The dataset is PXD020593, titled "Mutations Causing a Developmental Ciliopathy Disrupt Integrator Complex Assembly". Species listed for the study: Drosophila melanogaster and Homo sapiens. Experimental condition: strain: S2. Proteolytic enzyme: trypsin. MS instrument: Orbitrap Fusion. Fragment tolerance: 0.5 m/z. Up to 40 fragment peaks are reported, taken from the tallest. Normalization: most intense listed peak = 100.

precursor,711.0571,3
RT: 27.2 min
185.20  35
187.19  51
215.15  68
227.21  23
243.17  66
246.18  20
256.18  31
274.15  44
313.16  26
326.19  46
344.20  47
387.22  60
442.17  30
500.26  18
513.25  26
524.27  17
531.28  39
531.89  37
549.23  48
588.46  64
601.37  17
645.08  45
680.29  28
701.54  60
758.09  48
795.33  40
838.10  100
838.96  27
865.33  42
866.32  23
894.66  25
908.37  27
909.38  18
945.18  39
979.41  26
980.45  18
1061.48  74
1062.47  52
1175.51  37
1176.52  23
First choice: LETIC[Carbamidomethyl]LLINPVSTKPNYR
Certainty: 99%
Chemical formula: C95H159N25O28S; Theoretical neutral mass: 2130.1507 Da; Error: -0.6 ppm; Intensity explained: 59%; Bonds covered: 11 of 17; Taxon: Drosophila melanogaster; Precursor neutral mass: 2130.149 Da; Order not shown by the fragments: L1-E2, P10-V11, S12-K14, P15-Y17
Annotated peaks: a2 at 215.15 | b2 at 243.17 | b3 at 344.20 | y9 2+ or y4-H2O at 531.28 | y4 at 549.23 | y10 2+ at 588.46 | y11 2+ at 645.08 | y12 2+ at 701.54 | y13 2+ at 758.09 | y14 2+ at 838.10 | y7 at 865.33 | y7 13C at 866.32 | y15 2+ at 894.66 | y16 2+ at 945.18 | b17 2+ at 979.41 | y9 at 1061.48 | y9 13C at 1062.47 | y10 at 1175.51 | y10 13C at 1176.52